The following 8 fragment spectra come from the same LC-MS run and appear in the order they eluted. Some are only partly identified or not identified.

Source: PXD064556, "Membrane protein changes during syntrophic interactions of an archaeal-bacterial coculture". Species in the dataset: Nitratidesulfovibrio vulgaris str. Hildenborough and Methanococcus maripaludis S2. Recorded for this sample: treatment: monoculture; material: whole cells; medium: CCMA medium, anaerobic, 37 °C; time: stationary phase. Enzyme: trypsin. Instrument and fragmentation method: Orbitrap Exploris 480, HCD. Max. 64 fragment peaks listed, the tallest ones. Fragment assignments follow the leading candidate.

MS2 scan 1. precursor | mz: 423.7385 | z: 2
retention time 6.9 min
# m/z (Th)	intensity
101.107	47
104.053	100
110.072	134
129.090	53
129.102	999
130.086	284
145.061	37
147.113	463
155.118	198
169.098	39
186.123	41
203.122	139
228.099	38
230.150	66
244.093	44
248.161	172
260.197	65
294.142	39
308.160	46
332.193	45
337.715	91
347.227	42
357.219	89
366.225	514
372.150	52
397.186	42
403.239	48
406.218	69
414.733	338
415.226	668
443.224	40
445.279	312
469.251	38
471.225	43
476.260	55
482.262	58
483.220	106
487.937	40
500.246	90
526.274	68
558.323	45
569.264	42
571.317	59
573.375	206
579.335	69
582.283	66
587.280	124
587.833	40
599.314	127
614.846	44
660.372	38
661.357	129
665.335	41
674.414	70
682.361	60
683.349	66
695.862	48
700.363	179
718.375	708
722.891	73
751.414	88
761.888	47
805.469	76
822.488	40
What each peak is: 147.113 (y1), 248.161 (y2), 347.227 (y3), 661.357 (y6), 718.375 (y7), 186.123 (b2), 500.246 (b5), 599.314 (b6), 700.363 (b7), 129.102 (y1-H2O), 130.086 (y1-NH3), 230.150 (y2-H2O), 169.098 (b2-NH3), 483.220 (b5-NH3), 582.283 (b6-NH3), 682.361 (b7-H2O), 101.107 (a1), 571.317 (a6), 414.733 (precursor-H2O++), 415.226 (precursor-NH3++), 244.093 (int. NE), 372.150 (int. GANE)
Hits:
1) KGANEVTK: probable, 85%
PTMs: none
Calculated mass: 845.4607 Da
Precursor error: +2.1 ppm
Matched intensity: 57%
Protein's organism: Methanococcus maripaludis

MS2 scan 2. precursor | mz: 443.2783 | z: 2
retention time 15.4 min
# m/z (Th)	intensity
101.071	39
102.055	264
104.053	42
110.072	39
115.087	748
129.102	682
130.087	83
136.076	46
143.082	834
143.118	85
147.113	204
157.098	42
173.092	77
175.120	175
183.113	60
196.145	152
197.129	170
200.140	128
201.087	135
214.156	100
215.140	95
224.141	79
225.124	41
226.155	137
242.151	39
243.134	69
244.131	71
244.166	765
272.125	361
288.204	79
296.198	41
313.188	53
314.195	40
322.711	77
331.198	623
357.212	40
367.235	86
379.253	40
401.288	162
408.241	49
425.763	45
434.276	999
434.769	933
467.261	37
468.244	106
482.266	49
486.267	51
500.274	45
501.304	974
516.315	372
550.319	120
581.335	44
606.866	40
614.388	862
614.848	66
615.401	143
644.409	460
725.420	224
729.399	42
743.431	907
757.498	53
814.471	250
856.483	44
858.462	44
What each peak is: 175.120 (y1), 288.204 (y2), 401.288 (y3), 516.315 (y4), 644.409 (y5), 322.711 (y5++), 757.498 (y6), 379.253 (y6++), 242.151 (b2), 314.195 (y5-NH3++), 224.141 (b2-H2O), 225.124 (b2-NH3), 467.261 (b4-H2O), 468.244 (b4-NH3), 581.335 (b5-NH3), 101.071 (a1), 214.156 (a2), 434.276 (precursor-H2O++), 434.769 (precursor-NH3++), 357.212 (int. LKD)
Hits:
1) QLKDIIR: probable, 90%
PTMs: none
Calculated mass: 884.5444 Da
Precursor error: -2.6 ppm
Matched intensity: 28%
Protein's organism: Methanococcus maripaludis
Likely co-fragmented peptide: AAELGISPK, charge 2, m/z 443.26; its peaks: 143.082 (b2), 147.113 (y1), 244.166 (y2), 272.125 (b3), 331.198 (y3), 501.304 (y5), 614.388 (y6), 743.431 (y7), 814.471 (y8)

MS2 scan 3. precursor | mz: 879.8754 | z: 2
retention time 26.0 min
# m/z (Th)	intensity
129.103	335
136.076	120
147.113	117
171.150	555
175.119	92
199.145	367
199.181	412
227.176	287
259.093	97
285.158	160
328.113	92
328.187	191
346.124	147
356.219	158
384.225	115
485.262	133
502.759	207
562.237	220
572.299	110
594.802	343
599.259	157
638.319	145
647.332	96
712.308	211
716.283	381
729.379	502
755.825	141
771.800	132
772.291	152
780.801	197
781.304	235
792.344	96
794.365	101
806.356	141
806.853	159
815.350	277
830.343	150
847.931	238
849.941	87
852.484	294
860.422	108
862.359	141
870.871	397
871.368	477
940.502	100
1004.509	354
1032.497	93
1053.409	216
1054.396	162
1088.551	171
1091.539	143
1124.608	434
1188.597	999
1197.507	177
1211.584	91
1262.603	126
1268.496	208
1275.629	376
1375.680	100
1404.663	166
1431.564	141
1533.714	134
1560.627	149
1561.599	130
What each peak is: nothing assigned
Hits: unidentified
Seems to contain ions of: LIEESPSPIM[Oxidation]TEELR, charge 2, m/z 880.45; its peaks: 175.119 (y1), 227.176 (b2), 356.219 (b3), 485.262 (b4), 647.332 (y5), 1004.509 (y8), 1091.539 (y9), 1188.597 (y10), 1275.629 (y11), 1404.663 (y12), 1533.714 (y13)

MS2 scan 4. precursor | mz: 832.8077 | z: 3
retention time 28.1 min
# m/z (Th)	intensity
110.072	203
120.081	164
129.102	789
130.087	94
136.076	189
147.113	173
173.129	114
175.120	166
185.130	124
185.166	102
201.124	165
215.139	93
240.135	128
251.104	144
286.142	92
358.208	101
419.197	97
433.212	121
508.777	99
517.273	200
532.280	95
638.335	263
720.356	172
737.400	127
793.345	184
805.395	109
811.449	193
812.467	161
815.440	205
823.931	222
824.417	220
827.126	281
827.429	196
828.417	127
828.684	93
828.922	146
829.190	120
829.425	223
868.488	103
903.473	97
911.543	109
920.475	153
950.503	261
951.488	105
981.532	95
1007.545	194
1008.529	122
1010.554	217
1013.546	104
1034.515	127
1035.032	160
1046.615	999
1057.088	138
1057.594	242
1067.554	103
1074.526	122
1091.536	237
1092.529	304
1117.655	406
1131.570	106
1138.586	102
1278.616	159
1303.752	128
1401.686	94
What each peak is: nothing assigned
Hits: no confident match

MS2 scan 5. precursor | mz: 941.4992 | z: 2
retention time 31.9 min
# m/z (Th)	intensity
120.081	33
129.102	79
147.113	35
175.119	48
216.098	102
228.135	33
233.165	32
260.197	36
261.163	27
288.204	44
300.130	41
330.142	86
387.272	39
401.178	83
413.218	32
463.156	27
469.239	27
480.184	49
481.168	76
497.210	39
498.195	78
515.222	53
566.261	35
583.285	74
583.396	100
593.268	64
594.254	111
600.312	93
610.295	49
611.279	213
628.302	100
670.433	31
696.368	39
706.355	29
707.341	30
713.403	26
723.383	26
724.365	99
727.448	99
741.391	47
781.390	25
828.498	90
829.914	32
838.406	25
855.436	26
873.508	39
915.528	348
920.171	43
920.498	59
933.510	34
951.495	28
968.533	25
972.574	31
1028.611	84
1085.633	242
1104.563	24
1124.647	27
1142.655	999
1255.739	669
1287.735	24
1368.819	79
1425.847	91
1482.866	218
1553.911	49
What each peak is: nothing assigned
Hits: unassigned

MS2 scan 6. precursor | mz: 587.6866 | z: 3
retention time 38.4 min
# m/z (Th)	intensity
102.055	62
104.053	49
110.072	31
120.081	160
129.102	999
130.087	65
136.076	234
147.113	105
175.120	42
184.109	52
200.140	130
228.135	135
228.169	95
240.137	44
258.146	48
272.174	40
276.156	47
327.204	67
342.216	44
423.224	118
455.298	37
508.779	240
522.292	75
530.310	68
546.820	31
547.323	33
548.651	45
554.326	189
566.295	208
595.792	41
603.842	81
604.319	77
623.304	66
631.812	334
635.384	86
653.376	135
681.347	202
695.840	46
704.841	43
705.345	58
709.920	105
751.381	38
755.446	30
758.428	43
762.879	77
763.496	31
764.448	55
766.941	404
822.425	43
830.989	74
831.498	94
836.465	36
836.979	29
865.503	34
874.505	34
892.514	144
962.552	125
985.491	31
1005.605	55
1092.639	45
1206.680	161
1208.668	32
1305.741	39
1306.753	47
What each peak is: nothing assigned
Hits: no peptide assigned

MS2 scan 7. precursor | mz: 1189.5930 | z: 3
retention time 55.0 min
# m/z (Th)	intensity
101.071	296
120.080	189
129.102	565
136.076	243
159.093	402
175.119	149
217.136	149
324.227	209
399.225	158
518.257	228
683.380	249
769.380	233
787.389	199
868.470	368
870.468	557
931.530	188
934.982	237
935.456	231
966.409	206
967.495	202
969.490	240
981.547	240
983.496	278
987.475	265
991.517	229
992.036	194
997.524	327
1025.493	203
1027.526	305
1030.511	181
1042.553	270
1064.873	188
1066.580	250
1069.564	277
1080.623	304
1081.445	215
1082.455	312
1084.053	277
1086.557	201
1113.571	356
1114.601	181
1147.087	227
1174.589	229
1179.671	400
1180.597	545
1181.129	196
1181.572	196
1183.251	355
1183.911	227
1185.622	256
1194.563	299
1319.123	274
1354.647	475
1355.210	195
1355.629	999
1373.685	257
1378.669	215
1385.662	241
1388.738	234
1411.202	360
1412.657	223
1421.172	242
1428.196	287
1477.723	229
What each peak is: nothing assigned
Hits: not identified

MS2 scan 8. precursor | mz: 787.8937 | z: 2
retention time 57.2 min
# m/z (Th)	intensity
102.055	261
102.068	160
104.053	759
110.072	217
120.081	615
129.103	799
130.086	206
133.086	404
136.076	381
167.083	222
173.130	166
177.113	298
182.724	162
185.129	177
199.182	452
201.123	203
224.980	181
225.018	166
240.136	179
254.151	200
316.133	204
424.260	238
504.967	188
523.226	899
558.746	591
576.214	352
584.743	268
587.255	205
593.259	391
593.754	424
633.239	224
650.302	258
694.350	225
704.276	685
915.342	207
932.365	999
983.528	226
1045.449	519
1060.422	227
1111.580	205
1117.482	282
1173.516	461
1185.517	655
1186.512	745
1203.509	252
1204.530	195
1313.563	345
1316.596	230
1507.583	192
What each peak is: nothing assigned
Hits: no peptide assigned